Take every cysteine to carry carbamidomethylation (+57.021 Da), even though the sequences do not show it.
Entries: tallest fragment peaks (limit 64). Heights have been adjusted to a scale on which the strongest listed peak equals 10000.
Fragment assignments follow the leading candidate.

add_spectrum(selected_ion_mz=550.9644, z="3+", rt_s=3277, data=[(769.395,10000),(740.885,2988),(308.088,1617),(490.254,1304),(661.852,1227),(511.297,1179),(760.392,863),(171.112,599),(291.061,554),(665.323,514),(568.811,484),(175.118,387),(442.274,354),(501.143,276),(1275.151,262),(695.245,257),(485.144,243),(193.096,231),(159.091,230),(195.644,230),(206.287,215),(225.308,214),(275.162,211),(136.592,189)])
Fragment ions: 175.118 y1, 442.274 y4, 511.297 y8^2, 568.811 y9^2, 661.852 y10^2, 740.885 y12^2, 769.395 y13^2, 171.112 b2, 760.392 y13-H2O^2, 159.091 W immonium
Likeliest peptide: IGGTWDLFRYPGIR [99%]
Mods: none; Molecular formula: C78H115N21O19; Monoisotopic mass: 1649.8678 Da; Precursor error: +2.2 ppm; Intensity explained: 74%; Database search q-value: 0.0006; From protein: Flavin-binding monooxygenase (MSMEI_1992, I7FI54); Protein's organism: Mycolicibacterium smegmatis; Precursor neutral mass: 1649.871 Da

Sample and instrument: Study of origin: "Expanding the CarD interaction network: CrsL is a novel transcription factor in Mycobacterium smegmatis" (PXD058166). Sample species: Mycolicibacterium smegmatis. Recorded for this sample: material: cells; genotype: CarD-FLAG; treatment: anhydrotetracycline induction; dose: 1 ng/mL anhydrotetracycline; time: stationary phase (24 h); medium: Middlebrook 7H9 with 0.2% glycerol and 0.05% Tween 80; extract: anti-FLAG immunoprecipitation eluate. Proteolysis: trypsin. Instrument = Orbitrap Fusion Lumos; fragmentation = HCD.